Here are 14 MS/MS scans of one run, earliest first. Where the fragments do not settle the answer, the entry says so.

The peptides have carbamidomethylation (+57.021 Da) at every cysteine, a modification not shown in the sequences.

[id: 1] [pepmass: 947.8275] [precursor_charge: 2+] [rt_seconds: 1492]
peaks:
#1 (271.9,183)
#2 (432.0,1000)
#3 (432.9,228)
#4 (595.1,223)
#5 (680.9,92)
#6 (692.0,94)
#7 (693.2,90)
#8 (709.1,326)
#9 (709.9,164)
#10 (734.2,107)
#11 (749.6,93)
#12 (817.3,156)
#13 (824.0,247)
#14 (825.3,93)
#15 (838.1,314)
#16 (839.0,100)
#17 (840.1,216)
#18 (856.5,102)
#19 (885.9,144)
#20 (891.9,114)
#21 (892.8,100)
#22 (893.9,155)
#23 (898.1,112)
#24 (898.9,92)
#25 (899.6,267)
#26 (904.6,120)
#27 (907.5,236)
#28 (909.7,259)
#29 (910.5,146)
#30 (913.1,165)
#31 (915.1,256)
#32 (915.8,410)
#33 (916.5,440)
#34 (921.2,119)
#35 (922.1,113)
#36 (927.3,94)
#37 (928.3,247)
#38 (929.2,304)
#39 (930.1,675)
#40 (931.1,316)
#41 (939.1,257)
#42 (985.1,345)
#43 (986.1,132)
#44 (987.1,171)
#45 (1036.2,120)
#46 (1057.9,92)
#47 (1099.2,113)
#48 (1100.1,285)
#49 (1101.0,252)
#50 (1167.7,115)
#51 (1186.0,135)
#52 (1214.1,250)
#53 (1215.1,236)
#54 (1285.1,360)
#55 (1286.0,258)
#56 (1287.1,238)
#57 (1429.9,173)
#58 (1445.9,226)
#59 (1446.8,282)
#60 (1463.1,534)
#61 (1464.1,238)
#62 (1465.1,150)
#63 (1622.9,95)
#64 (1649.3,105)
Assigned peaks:
271.9  y2
432.0  y3
432.9  y3 13C
595.1  y4
680.9  b6
692.0  y5-NH3
709.1  y5
709.9  y5 13C
824.0  y13++
838.1  y6
839.0  y6 13C
891.9  b8-H2O
985.1  y7
986.1  y7 13C
1100.1  y8
1101.0  y8 13C
1186.0  b10
1214.1  y9
1215.1  y9 13C
1285.1  y10
1286.0  y10 13C
1463.1  b12
1464.1  b12 13C
ID: SCDSCANN[Deamidated]M[Oxidation]ENYCPR
Match probability: 0.55
Also possible: SCDSCAN[Deamidated]NM[Oxidation]ENYCPR (0.35); SCDSCANNM[Oxidation]EN[Deamidated]YCPR (0.10)
The site of the modification is ambiguous.
Measured neutral mass: 1893.640 Da

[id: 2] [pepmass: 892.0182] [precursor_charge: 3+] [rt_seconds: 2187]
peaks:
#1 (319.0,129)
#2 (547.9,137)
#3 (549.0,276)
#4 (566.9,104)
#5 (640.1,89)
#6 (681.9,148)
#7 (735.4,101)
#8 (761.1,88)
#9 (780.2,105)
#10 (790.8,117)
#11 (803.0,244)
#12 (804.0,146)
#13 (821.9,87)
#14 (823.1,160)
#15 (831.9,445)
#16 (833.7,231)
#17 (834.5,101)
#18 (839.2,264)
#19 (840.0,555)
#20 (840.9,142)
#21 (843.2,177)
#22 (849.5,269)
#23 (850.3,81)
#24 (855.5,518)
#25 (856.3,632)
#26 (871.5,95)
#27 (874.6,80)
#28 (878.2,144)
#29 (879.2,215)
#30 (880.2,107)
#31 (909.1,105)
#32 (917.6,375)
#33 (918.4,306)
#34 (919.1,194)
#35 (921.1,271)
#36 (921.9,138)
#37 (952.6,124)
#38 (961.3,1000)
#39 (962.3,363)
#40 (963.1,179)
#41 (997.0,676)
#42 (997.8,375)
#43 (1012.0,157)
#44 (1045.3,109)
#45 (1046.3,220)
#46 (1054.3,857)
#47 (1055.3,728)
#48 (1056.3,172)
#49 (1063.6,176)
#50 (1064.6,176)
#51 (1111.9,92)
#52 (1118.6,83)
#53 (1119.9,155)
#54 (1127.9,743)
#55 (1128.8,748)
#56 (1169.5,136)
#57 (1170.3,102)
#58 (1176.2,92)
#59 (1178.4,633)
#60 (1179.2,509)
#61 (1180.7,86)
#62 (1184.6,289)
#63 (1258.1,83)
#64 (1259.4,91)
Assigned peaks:
319.0  b3
831.9  y15++
917.6  y17++
961.3  y18++
997.0  y19++
1054.3  y20++
1127.9  y21++
1178.4  y22++
1184.6  b23++
ID: TGCTFDASGN[Deamidated]GHCNTGDCGGVLQCK
Match probability: 0.80
Also possible: TGCTFDASGNGHCNTGDCGGVLQ[Deamidated]CK (0.10); TGCTFDASGNGHCN[Deamidated]TGDCGGVLQCK (0.05)
The site of the modification is ambiguous.
Measured neutral mass: 2673.033 Da

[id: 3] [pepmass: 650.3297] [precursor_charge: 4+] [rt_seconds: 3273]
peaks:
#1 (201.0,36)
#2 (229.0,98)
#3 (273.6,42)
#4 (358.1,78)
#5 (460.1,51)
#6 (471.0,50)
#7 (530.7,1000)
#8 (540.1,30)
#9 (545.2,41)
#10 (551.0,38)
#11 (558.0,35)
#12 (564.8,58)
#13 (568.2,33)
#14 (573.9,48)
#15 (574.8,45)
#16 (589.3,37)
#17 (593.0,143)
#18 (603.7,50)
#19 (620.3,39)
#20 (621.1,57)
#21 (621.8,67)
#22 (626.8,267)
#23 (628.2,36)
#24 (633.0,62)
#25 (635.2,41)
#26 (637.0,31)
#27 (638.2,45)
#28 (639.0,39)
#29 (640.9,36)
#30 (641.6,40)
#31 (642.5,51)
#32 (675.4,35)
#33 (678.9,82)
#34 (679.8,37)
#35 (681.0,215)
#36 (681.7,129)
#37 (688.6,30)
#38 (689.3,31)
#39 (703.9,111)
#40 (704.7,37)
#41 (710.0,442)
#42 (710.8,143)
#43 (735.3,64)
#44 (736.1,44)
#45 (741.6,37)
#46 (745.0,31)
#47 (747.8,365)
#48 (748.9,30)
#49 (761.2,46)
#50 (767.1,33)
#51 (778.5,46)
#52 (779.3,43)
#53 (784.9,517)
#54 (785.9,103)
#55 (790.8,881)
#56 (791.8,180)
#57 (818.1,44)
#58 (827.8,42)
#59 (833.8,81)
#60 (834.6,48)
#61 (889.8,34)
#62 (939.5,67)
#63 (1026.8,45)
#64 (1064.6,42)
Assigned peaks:
229.0  b2
358.1  b3
593.0  y16+++
626.8  y17+++
678.9  y12++
710.0  y19+++
747.8  y20+++
784.9  y21-H2O+++
790.8  y21+++
833.8  y22+++
939.5  y17++
1064.6  y19++
ID: VEELSYTGSYLDIEKPIN[Deamidated]AGDRK
Match probability: 0.85
Also possible: nothing close
PTMs: deamidation on N18
Calculated mass: 2597.2861 Da
Bond coverage: 7 of 22
Measured neutral mass: 2597.290 Da
Order not shown by the fragments: S5-Y6, G8-L11, D12-K23

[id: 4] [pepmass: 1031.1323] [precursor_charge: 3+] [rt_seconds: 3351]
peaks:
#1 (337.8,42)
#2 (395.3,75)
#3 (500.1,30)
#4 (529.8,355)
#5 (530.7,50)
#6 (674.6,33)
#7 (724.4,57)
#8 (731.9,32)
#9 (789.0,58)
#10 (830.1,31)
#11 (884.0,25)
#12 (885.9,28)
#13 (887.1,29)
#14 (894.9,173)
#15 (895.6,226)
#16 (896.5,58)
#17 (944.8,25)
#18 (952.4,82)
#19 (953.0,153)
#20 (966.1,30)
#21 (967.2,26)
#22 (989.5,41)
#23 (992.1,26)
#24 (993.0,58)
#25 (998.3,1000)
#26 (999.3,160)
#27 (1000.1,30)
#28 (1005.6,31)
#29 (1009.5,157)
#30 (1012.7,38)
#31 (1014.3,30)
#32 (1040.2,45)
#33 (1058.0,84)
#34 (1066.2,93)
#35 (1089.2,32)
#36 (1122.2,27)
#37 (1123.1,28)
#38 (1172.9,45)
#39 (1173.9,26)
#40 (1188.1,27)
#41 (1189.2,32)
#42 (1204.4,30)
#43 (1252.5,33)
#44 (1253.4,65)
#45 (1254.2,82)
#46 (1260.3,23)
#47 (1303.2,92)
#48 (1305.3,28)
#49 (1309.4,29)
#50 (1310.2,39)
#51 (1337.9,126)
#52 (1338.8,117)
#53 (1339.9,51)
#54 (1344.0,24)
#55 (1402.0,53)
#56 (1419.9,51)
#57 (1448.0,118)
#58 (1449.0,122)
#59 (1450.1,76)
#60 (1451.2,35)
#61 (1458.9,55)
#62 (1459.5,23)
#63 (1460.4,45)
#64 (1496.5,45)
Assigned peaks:
529.8  y9++
895.6  y17++
952.4  y18++
998.3  y28+++
1040.2  y9-H2O
1058.0  y9
1122.2  y21++
1172.9  y22++
1309.4  y24++
1337.9  y25++
1448.0  y27++
1458.9  b28++
1496.5  y28++
ID: VPGYGLCTNIINGGVECGGN[Deamidated]GPDDRVEDR
Match probability: 0.85
Also possible: VPGYGLCTNIIN[Deamidated]GGVECGGNGPDDRVEDR (0.10)
The site of the modification is ambiguous.
PTMs: deamidation on N20
Calculated mass: 3090.3771 Da
Bond coverage: 10 of 28
Measured neutral mass: 3090.375 Da
Order not shown by the fragments: G3-Y4, L6-C7, N9-I11, G13-N20, G21-D28

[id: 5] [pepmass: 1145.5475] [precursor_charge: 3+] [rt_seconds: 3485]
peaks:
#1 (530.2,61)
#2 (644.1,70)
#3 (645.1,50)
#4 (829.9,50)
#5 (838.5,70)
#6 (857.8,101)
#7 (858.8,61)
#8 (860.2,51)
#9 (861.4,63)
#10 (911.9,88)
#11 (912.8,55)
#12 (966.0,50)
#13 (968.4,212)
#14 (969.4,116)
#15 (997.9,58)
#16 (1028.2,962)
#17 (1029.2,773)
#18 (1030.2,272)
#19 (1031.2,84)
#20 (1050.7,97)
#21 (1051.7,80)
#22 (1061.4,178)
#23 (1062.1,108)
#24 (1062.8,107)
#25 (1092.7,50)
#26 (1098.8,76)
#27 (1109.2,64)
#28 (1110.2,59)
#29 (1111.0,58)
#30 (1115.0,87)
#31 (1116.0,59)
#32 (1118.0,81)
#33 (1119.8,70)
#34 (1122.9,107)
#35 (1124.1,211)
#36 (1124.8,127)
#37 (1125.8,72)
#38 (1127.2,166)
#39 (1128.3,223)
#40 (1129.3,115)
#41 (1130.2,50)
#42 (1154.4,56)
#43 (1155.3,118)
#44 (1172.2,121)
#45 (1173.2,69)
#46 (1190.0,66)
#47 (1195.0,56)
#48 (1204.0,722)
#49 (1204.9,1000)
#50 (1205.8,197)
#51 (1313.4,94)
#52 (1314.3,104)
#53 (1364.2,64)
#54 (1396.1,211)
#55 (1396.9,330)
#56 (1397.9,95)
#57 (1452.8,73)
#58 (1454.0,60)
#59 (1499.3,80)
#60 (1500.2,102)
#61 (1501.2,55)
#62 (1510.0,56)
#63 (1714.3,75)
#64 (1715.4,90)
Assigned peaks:
530.2  y5
644.1  b5
911.9  b15++
968.4  b16++
1028.2  y10
1029.2  y10 13C
1050.7  y28+++
1061.4  b18++
1062.8  y19++
1127.2  y11
1154.4  b19++
1195.0  b20-H2O++
1204.0  b20++
1313.4  y12
1396.1  y25++
1452.8  b25++
1499.3  y14
ID: WVTEQPPKPSCHEVM[Oxidation]IGEWVPTNADINAGR
Match probability: 0.90
Also possible: nothing close
PTMs: oxidation on M15
Calculated mass: 3433.6183 Da
Bond coverage: 9 of 29
Measured neutral mass: 3433.621 Da
Order not shown by the fragments: W1-V2, T3-Q5, P6-C11, H12-M15, G17-E18, P21-D25, I26-R30

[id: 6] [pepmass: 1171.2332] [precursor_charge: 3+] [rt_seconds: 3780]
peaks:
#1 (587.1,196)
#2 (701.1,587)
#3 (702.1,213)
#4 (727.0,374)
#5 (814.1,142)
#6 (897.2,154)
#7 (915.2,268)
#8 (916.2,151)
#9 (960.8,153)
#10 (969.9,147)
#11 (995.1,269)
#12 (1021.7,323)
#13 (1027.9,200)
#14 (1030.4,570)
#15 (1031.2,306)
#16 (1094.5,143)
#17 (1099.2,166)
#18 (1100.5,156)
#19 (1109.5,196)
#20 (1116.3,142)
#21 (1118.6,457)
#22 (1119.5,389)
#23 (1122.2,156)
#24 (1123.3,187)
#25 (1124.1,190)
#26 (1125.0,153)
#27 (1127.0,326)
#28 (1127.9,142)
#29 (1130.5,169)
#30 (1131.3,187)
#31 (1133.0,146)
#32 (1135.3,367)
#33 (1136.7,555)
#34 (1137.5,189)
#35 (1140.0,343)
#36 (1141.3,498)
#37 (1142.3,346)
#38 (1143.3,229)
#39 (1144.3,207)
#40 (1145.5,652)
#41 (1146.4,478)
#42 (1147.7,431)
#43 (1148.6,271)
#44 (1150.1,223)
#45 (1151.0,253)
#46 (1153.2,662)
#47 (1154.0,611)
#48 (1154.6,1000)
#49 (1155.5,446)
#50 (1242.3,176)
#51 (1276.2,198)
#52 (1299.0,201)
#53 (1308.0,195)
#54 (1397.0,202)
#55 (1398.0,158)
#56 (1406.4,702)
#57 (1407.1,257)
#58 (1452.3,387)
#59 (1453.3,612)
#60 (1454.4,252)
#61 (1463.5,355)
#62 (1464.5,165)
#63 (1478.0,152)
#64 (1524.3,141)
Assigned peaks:
587.1  y5
701.1  y6
702.1  y6 13C
727.0  y13++
969.9  y19++
995.1  b20++
1030.4  b21++
1118.6  y22++
1299.0  b26++ or y25-H2O++
1308.0  y25++
1406.4  b28++
1463.5  b29++
ID: KADEN[Deamidated]GAPITYDPSLTDGAAAPQQALTLNPEDAR
Match probability: 0.75
Also possible: nothing close
Measured neutral mass: 3510.678 Da

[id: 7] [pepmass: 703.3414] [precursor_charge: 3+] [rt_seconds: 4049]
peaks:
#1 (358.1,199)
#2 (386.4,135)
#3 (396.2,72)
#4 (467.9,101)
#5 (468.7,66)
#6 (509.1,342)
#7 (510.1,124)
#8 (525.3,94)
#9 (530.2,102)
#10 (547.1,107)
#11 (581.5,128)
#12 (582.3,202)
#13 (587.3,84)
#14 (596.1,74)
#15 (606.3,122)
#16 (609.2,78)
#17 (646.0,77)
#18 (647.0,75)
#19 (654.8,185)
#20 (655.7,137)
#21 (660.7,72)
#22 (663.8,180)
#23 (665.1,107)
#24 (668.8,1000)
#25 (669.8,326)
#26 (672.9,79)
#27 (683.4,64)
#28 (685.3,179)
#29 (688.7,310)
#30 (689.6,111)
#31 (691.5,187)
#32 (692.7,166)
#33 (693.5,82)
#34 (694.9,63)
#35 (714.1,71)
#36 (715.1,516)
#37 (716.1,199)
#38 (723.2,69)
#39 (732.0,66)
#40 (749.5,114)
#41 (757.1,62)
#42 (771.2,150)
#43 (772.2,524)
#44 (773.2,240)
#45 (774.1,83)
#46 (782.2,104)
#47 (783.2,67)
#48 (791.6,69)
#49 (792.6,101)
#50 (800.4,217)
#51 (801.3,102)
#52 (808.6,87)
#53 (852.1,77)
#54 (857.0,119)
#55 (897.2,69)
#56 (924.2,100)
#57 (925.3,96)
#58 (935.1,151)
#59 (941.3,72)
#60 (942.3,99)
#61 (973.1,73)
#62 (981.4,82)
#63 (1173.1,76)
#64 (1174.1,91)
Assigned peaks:
358.1  y7++ or y3-NH3
396.2  b4
467.9  y9++
509.1  b5
510.1  b5 13C
525.3  y10++
530.2  b9++
547.1  y5
587.3  b10++
596.1  b6
663.8  y12++
668.8  b11++
715.1  y7
716.1  y7 13C
772.2  y8
773.2  y8 13C
782.2  b7
783.2  b7 13C
800.4  y14++
857.0  y15++
935.1  y9
981.4  b18++
ID: GPLQISWNYNYGPAGN[Deamidated]DIK
Match probability: 0.90
Also possible: nothing close
PTMs: deamidation on N16
Calculated mass: 2107.0011 Da
Bond coverage: 10 of 18
Measured neutral mass: 2107.002 Da
Order not shown by the fragments: G1-Q4, N8-Y9, P13-A14, G15-I18

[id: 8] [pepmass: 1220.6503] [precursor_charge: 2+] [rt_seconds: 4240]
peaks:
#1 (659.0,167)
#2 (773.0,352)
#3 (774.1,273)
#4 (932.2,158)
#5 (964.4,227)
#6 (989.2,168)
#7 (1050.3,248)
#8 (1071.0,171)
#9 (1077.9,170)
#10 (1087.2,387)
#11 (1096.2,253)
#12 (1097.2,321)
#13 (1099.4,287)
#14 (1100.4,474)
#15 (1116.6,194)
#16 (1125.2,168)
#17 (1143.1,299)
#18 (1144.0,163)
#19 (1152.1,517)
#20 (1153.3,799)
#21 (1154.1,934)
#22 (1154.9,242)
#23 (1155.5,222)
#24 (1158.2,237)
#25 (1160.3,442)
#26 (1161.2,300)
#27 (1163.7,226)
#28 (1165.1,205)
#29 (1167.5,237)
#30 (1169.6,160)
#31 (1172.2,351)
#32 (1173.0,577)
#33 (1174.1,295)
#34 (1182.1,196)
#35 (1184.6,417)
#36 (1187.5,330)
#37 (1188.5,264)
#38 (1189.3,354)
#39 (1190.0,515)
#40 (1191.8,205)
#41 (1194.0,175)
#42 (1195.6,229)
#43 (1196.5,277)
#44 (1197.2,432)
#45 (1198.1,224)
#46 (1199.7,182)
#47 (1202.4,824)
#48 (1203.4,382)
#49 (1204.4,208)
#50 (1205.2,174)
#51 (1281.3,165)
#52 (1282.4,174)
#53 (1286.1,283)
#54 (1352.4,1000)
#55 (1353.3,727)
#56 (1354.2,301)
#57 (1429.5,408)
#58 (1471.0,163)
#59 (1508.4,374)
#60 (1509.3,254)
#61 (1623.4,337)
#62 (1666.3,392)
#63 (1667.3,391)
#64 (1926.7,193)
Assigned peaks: -
ID: no confident match
Measured neutral mass: 2439.286 Da

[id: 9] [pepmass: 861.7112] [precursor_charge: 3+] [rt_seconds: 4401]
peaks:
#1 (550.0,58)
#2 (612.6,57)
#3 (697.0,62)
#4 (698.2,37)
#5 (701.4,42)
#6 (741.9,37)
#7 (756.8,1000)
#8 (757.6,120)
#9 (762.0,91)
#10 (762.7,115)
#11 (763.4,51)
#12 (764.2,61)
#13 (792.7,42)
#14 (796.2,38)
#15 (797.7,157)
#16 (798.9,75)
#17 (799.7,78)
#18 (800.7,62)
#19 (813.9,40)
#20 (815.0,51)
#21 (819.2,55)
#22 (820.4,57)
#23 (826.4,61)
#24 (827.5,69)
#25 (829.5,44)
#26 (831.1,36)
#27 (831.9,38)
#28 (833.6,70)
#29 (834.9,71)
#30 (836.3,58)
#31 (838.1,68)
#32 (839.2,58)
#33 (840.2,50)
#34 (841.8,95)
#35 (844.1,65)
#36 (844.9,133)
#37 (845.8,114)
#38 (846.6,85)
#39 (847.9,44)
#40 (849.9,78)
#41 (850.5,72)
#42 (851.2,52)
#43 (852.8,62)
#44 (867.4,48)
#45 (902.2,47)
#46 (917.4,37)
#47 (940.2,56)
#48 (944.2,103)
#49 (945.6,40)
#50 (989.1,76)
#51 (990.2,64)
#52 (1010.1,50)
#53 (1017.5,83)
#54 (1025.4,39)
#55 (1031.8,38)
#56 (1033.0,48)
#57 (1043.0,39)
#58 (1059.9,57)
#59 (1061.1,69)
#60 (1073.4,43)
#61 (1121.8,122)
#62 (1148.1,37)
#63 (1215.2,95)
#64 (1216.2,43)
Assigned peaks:
762.7  b14++
797.7  b15++
917.4  b9
944.2  b17++
1017.5  b18++
ID: ILFGPSCAANDVN[Deamidated]YAEYFNECK
Match probability: 0.25
Also possible: ILFGPSCAANDVNYAEYFN[Deamidated]ECK (0.15); ILFGPSCAAN[Deamidated]DVNYAEYFNECK (0.15)
The site of the modification is ambiguous.
Measured neutral mass: 2582.112 Da

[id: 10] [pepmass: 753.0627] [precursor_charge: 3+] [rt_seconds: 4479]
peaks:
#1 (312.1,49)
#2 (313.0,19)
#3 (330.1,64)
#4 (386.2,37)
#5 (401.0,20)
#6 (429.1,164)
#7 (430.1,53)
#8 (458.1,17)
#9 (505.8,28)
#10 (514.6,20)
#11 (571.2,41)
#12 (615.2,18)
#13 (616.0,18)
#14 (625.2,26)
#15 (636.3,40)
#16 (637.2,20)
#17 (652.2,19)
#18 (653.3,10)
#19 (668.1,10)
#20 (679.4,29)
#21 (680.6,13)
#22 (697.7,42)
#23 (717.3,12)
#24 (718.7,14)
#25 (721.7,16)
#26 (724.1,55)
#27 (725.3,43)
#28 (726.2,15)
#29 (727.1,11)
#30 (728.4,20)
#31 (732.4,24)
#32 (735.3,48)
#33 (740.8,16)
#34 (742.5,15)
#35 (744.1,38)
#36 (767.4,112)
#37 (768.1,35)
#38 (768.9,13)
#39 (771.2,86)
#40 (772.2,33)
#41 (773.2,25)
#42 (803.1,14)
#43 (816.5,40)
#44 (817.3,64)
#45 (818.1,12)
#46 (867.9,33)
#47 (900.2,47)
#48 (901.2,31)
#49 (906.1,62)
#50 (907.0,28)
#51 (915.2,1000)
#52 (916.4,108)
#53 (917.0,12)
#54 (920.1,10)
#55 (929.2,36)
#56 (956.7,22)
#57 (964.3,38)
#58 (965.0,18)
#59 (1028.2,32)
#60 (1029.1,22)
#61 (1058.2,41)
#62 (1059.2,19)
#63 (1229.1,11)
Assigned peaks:
330.1  b3
386.2  y7++
429.1  b4
430.1  b4 13C
571.2  y10++
625.2  b6
679.4  b12++
724.1  b7
767.4  y13++
771.2  y7
772.2  y7 13C
915.2  y16++
956.7  b17++
964.3  y17++
1028.2  y9
1029.1  y9 13C
ID: DTIVPVVNN[Deamidated]YLQEPTDLVAR
Match probability: 0.55
Also possible: DTIVPVVN[Deamidated]NYLQEPTDLVAR (0.35)
The site of the modification is ambiguous.
Measured neutral mass: 2256.166 Da

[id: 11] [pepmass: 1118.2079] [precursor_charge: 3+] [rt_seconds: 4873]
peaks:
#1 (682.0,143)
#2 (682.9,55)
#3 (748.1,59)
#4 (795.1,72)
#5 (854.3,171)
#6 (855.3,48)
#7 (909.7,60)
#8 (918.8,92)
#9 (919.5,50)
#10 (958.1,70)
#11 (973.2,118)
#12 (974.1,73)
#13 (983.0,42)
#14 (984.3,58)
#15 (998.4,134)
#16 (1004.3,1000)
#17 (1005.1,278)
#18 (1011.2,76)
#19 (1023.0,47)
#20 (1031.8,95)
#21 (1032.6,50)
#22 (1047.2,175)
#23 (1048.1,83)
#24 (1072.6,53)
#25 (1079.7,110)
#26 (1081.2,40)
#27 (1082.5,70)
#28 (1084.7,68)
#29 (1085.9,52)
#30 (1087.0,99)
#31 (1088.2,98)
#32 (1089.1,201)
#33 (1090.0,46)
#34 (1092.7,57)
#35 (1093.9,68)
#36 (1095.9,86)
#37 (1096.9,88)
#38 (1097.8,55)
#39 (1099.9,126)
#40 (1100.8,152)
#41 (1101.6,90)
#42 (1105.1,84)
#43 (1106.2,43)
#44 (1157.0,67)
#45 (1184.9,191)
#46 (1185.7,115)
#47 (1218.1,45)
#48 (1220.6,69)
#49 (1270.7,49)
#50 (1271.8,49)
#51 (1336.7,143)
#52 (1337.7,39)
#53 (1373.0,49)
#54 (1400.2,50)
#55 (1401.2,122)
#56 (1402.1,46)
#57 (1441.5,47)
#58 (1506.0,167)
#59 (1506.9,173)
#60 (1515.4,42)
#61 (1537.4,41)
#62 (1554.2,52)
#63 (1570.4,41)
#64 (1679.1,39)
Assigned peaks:
854.3  y15++
918.8  y16++
1004.3  y28+++
1023.0  b20++
1047.2  y29+++
1096.9  b21++
1184.9  y21++
1220.6  y22++
1270.7  b24++
1336.7  y24++
1506.0  y28++
1570.4  y29++
ID: VLEPLGAMTAGSQFLEPDGMFPNHIPNPEDK isolated at M+1
Match probability: 0.90
Also possible: nothing close
PTMs: none
Calculated mass: 3350.5951 Da
Bond coverage: 10 of 30
Measured neutral mass: 3351.602 Da (M+1 peak)
Order not shown by the fragments: V1-L2, P4-A7, M8-T9, G11-L15, P17-M20, P22-H24, I25-K31

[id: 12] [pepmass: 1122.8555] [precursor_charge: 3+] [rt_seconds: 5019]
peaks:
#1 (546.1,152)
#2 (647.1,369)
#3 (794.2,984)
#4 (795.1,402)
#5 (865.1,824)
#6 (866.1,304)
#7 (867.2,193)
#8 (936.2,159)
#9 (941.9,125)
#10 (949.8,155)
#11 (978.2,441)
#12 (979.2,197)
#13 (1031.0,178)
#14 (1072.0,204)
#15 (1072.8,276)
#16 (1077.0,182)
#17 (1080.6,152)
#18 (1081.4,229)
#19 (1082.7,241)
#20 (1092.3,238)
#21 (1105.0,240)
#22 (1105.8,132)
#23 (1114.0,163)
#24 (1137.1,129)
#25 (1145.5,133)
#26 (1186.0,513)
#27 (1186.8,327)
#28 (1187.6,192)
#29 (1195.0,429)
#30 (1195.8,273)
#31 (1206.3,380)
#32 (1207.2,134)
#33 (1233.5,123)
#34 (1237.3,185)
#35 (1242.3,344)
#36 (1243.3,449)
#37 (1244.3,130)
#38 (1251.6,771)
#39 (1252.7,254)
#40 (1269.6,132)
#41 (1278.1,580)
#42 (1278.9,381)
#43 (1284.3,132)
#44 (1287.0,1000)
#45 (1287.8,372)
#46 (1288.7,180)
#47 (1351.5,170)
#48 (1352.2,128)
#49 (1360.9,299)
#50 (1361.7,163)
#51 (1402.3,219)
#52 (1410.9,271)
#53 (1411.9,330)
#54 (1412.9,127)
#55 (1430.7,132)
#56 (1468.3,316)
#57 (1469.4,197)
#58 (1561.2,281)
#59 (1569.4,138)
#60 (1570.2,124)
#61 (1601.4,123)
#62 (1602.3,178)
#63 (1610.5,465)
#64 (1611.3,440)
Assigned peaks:
546.1  y5
647.1  y6
794.2  y7
795.1  y7 13C
865.1  y8
866.1  y8 13C
949.8  b17++
978.2  y9
979.2  y9 13C
1031.0  b18++
1080.6  b19++
1145.5  b20++
1195.0  b21++
1206.3  y11
1207.2  y11 13C
1242.3  b22-H2O++
1251.6  b22++
1287.0  b23++
1351.5  b24-H2O++
1360.9  b24++
1402.3  b25-NH3++ or b25-H2O++
1410.9  b25++
1468.3  b26++
1561.2  b28++
1610.5  b29++ or y29++
ID: M[Oxidation]TLSHDNTGPDPSWDVEYVEVIAFTDNAVK
Match probability: 0.85
Also possible: nothing close
PTMs: oxidation on M1
Calculated mass: 3365.5398 Da
Bond coverage: 11 of 29
Measured neutral mass: 3365.545 Da
Order not shown by the fragments: M1-E17, N27-A28, V29-K30

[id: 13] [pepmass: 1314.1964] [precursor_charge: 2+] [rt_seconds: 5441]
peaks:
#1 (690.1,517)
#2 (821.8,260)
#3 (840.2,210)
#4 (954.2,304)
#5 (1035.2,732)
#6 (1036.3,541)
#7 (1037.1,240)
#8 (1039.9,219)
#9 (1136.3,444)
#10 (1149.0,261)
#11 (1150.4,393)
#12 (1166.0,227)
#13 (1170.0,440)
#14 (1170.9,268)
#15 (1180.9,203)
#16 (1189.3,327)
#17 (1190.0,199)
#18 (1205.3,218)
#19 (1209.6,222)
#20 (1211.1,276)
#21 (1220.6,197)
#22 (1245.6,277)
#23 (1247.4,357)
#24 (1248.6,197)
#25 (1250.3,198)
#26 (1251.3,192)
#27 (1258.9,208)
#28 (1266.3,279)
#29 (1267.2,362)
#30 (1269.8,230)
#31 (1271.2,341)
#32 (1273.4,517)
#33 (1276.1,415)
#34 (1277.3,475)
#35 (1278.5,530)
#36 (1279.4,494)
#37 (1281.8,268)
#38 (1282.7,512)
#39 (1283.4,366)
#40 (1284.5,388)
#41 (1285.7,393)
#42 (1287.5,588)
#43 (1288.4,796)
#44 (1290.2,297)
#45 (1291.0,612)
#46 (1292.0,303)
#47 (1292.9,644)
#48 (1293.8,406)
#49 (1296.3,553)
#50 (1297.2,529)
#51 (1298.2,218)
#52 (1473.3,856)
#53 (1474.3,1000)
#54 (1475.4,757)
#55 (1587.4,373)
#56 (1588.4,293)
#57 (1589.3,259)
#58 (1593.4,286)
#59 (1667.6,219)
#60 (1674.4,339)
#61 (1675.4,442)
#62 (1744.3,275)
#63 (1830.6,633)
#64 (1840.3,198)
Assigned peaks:
690.1  y6
840.2  b9
1035.2  y9
1036.3  y9 13C
1136.3  b12-H2O
1247.4  y11
1248.6  y11 13C
1250.3  y23++
1278.5  y24++
1473.3  y13
1587.4  y14
1588.4  y14 13C
1674.4  y15
ID: AGEALGLDLLSNPELVETDPVISFK
Match probability: 0.60
Also possible: nothing close
Measured neutral mass: 2626.378 Da

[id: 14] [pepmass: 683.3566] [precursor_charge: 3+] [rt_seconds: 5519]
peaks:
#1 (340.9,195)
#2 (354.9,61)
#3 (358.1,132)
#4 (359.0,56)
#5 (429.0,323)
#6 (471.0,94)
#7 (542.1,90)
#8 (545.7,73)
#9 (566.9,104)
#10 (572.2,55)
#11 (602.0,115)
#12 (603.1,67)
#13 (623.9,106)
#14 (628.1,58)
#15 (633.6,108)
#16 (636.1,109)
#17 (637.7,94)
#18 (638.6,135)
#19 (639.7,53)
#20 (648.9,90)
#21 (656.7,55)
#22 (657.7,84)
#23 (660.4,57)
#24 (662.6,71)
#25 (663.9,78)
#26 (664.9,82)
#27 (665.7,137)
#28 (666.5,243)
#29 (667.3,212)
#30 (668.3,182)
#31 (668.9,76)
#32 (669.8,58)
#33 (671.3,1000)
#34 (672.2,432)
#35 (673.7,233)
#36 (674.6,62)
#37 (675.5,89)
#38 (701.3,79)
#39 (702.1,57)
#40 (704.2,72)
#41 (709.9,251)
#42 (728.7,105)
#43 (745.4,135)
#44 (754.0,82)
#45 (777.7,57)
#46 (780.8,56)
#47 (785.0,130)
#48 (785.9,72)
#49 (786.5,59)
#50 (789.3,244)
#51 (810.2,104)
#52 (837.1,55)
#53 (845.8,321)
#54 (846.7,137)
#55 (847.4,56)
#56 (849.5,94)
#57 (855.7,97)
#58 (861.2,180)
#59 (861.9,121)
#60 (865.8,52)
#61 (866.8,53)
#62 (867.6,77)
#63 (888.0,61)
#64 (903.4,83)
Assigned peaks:
358.1  y3
429.0  b4
471.0  y4
542.1  y5
638.6  b12++
671.3  y6
672.2  y6 13C
754.0  b14++
789.3  b15++
810.2  y15++
845.8  b16++
866.8  y16++
ID: SDLLGSLFNELSTEAINPK
Match probability: 0.70
Also possible: nothing close
Measured neutral mass: 2047.048 Da

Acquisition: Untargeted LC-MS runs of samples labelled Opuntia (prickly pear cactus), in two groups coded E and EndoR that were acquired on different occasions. The peptides come from proteins digested with trypsin. How were the ions fragmented? By CID. The fragment scans are low resolution (about ±0.5 m/z).